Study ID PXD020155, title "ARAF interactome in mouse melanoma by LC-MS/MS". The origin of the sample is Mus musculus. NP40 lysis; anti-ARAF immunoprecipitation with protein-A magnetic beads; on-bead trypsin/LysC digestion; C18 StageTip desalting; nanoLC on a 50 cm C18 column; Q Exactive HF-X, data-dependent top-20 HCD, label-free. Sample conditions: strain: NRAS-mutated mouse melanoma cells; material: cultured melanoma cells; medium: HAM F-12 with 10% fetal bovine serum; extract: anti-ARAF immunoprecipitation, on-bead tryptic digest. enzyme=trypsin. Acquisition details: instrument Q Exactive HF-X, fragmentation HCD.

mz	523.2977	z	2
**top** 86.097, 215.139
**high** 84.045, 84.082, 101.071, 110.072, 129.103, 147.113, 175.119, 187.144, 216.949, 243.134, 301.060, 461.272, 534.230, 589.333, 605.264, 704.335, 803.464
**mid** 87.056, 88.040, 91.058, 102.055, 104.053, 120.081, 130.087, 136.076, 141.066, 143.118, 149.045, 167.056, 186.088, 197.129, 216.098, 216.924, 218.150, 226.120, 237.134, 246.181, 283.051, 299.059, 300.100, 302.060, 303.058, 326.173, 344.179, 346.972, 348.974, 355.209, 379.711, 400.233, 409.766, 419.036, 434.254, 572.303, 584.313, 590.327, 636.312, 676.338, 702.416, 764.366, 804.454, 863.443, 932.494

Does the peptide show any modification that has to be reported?
No modification to report.

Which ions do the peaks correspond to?
m/z 147.113: y1
m/z 246.181: y2
m/z 461.272: y4
m/z 589.333: y5
m/z 702.416: y6
m/z 803.464: y7
m/z 932.494: y8
m/z 243.134: b2
m/z 344.179: b3
m/z 129.103: y1-H2O
m/z 130.087: y1-NH3
m/z 572.303: y5-NH3
m/z 326.173: b3-H2O
m/z 215.139: a2
m/z 84.045: imm(E-H2O)
m/z 84.082: imm(K-NH3)
m/z 86.097: imm(L/I)
m/z 101.071: imm(Q)
m/z 102.055: imm(E)

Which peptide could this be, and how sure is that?
#1 LETLQSQVK | secure, 99%

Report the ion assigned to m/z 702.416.
The peak at m/z 702.416 comes from y6, that is, the last 6 residues (LQSQVK), charge 1+.

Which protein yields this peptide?
DnaJ homolog subfamily C member 10 (Dnajc10, Q9DC23), residues 779 to 787.

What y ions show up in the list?
y1, y2, y4, y5, y6, y7 and y8.

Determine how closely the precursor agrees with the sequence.
The computed m/z is 523.2980; the error is therefore -0.6 ppm.